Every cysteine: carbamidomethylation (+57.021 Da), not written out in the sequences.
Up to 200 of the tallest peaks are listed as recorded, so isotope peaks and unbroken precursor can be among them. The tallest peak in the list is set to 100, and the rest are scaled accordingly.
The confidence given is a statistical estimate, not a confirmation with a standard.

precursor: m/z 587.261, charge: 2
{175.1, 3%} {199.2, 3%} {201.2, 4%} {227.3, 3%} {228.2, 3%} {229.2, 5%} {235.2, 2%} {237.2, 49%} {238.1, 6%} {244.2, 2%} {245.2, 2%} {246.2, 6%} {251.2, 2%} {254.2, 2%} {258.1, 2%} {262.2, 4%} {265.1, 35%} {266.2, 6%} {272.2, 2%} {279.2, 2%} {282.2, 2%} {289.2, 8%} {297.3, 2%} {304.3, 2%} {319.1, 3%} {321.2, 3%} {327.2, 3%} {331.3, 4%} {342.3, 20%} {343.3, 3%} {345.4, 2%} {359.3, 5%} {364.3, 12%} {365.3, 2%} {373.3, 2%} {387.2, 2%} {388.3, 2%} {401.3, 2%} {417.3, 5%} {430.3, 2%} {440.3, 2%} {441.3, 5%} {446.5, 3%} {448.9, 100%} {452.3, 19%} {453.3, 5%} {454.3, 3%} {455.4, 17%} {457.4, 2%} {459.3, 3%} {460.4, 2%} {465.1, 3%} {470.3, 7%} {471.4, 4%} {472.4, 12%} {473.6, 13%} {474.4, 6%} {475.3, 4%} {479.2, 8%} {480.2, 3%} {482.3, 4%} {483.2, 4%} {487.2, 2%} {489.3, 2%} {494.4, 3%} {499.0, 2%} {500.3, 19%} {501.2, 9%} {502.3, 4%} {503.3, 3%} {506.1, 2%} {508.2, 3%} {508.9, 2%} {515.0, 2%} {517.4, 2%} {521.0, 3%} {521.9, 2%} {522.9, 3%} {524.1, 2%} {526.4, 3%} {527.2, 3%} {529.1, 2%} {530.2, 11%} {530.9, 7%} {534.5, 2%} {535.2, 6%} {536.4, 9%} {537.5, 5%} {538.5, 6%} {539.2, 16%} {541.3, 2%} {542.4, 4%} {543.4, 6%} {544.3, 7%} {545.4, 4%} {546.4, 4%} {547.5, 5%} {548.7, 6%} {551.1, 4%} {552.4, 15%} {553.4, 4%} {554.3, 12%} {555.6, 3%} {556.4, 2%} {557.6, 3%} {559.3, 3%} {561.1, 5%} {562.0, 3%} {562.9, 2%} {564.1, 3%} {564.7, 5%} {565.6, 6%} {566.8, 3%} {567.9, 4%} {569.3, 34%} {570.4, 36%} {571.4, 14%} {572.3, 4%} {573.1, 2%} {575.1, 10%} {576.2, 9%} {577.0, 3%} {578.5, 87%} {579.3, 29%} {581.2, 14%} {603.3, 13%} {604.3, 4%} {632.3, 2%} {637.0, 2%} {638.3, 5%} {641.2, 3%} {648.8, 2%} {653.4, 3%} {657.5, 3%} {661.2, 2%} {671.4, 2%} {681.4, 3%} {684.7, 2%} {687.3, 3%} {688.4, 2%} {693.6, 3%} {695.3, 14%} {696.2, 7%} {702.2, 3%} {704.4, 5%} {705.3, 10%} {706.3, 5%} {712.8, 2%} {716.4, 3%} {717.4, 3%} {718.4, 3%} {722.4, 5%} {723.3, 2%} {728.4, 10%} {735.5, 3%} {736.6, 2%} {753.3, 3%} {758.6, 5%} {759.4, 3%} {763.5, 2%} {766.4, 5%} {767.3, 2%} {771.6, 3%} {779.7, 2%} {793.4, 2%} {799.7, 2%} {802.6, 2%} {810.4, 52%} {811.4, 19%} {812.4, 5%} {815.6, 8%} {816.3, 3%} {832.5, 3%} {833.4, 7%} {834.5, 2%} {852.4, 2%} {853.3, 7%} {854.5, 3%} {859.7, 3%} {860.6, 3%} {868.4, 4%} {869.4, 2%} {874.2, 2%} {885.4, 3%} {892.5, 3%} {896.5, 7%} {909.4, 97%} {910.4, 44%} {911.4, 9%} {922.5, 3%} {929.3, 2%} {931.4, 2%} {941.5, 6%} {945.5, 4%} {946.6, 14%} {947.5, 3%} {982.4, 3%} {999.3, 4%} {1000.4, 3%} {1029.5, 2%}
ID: TYVDNEYNR
Posterior probability: 99%
Modified residues: none | Elemental formula: C50H72N14O19 | Monoisotopic mass: 1172.5098 Da | Intensity explained: 36% | Residues the ladder does not order: T1-Y2
Assignments: 175.1 y1, 237.2 a2, 265.1 b2, 289.2 y2, 364.3 b3, 365.3 b3 iso1, 452.3 y3, 453.3 y3 iso1, 455.4 y7++, 479.2 b4, 480.2 b4 iso1, 578.5 prec-H2O++, 581.2 y4, 695.3 y5, 696.2 y5 iso1, 705.3 b6-NH3, 706.3 b6-NH3 iso1, 722.4 b6, 723.3 b6 iso1, 810.4 y6, 811.4 y6 iso1, 885.4 b7, 909.4 y7, 910.4 y7 iso1, 982.4 b8-NH3

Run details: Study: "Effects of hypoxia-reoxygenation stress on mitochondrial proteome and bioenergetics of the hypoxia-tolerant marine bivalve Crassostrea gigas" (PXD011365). The biological source of the sample is Magallana gigas. The sample: material: gill mitochondria; extract: phosphoprotein-enriched mitochondrial proteins. The sample was digested using trypsin. Expect fragment mass errors of up to 0.5 m/z.